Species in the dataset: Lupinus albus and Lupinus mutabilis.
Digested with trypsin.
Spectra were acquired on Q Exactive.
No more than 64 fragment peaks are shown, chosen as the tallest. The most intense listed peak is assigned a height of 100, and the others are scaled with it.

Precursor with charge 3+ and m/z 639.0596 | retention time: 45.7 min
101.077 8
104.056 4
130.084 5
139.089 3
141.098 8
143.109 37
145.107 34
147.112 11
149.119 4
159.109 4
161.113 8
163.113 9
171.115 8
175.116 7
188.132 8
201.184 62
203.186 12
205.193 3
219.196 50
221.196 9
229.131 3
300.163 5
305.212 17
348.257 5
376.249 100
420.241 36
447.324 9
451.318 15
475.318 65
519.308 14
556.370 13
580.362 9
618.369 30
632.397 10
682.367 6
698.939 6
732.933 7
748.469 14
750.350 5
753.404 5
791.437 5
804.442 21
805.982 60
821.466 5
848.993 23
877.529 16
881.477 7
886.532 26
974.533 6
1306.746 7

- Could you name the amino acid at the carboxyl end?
  Lysine, K.

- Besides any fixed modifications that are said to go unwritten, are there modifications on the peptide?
  Yes. Modification entry: an iTRAQ 8-plex tag on the N-terminus, an iTRAQ 8-plex tag on K6 and an iTRAQ 8-plex tag on K9.

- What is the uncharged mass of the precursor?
  The expression (m/z − 1.00728) × 3 evaluates to 1914.157 Da.

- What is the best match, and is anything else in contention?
  [+304.2054]-DVLGDK[+304.2054]VEK[+304.2054]
Confidence in the match: near certain

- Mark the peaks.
  420.24 b1 | 804.44 b5 | 305.21 whole tag | 451.32 y1 | 519.31 b2 | 748.47 y8²⁺ | 556.37 y4²⁺ | 632.40 b3 | 580.36 y2 | 732.93 b8²⁺ | 698.94 y7²⁺